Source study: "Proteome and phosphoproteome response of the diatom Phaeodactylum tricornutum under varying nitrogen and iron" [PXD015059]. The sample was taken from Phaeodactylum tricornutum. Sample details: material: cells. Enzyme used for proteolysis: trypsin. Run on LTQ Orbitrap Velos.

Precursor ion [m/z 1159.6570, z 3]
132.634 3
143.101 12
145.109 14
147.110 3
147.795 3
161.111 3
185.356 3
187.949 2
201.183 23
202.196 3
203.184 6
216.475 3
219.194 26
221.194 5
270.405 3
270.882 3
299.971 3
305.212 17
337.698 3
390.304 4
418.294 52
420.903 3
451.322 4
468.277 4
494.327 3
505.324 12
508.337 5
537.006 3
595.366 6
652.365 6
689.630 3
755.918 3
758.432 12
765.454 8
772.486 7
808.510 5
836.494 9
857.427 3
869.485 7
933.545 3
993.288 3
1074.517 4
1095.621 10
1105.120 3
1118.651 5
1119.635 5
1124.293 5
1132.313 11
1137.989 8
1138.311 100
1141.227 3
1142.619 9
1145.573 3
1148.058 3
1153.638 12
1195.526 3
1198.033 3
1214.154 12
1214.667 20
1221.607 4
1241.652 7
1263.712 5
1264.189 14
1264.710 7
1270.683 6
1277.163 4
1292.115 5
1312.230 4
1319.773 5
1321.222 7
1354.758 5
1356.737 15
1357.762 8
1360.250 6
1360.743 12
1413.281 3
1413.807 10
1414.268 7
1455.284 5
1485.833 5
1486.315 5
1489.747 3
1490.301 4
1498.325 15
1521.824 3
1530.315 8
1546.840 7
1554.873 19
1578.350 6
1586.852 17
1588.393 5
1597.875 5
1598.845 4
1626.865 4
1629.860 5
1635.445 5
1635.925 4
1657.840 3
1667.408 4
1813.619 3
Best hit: (+304.21)-ISM(+31.99)LAVVGYLVQEAGVRLPGTIDYSGK(+304.21)
Confidence in the match: 0.85
Next best: nothing close
Modified residues: an iTRAQ 8-plex tag on the N-terminus, dioxidation on M3 and an iTRAQ 8-plex tag on K27; Chemical formula: C142[13C]14H258N38[15N]2O46S; Calculated monoisotopic mass: 3475.9210 Da; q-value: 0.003; Observed mass: 3475.949 Da
Fragment annotation: 451.322 = y1+, 508.337 = y2+, 595.366 = y3+, 758.432 = y4+, 1241.652 = y9+, 1354.758 = y10+, 755.918 = y11++, 869.485 = y14++, 1214.154 = y20++, 1263.712 = y21++, 1530.315 = y26++, 418.294 = b1+, 505.324 = b2+, 1270.683 = b9+, 1118.651 = b18++, 1360.250 = b23++, 1095.621 = y18-NH3++, 1521.824 = y26-NH3++, 933.545 = b6-H2O+, 390.304 = a1+, 1153.638 = p-H2O+++, 305.212 = intact tag, 1360.743 = b23++ isotope